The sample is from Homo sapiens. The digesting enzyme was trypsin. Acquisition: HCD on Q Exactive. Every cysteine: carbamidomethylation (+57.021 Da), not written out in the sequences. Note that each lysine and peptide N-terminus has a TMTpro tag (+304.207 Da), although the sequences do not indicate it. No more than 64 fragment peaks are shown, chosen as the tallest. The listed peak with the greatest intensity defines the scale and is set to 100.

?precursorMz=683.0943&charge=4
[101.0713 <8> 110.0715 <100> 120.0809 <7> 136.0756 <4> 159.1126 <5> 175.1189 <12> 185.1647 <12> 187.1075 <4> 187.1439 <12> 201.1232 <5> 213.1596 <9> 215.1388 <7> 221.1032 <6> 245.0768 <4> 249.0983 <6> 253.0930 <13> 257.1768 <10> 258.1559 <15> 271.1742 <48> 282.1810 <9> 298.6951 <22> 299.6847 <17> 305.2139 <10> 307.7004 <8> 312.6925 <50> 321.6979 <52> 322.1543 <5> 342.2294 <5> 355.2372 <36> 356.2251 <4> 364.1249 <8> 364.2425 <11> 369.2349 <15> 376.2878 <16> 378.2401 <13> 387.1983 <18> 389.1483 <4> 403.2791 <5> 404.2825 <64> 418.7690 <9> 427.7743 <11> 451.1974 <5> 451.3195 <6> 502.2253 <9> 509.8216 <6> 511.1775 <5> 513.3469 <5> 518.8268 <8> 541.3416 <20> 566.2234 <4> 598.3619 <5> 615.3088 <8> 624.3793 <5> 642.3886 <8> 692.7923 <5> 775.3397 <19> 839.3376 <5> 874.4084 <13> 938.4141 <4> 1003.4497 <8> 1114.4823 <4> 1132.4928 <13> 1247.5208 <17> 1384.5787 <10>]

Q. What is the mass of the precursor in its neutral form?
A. 2728.348 Da; that is (m/z − 1.00728) times 4.

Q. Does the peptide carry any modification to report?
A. Affirmative: oxidation on M19.

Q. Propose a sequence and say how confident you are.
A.
1. VHTIVISVQHDEEVCLDEM(+15.99)R (0.99)

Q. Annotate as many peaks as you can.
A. {"Q immonium": 101.07, "H immonium": 110.07, "int. SV-28": 159.11, "y1": 175.12, "int. IV-28": 185.16, "int. SV": 187.11, "int. TI-28": 187.14, "int. IS": 201.12, "int. IV": 213.16, "int. TI": 215.14, "int. DE": 245.08, "int. HD": 253.09, "y2-64": 258.16, "b2^2": 271.17, "whole tag": 305.21, "b3-18^2": 312.69, "b3^2": 321.70, "y2": 322.15, "b4-18^2": 369.23, "a1": 376.29, "b4^2": 378.24, "y3-64": 387.20, "int. EVC": 389.15, "b1": 404.28, "b5-18^2": 418.77, "b5^2": 427.77, "y3": 451.20, "y4-64": 502.23, "int. HDEE": 511.18, "a2": 513.35, "b7-18^2": 518.83, "b2": 541.34, "y4": 566.22, "y5-64": 615.31, "b3-18": 624.38, "b3": 642.39, "y6-64": 775.34, "y6": 839.34, "y7-64": 874.41, "y7": 938.41, "y8-64": 1003.45, "y9-64": 1132.49, "y10-64": 1247.52, "y11-64": 1384.58}

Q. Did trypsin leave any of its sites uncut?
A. Missed cleavages: none.

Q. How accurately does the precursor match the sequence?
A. The m/z calculates to 683.0944, so the error is -0.1 ppm.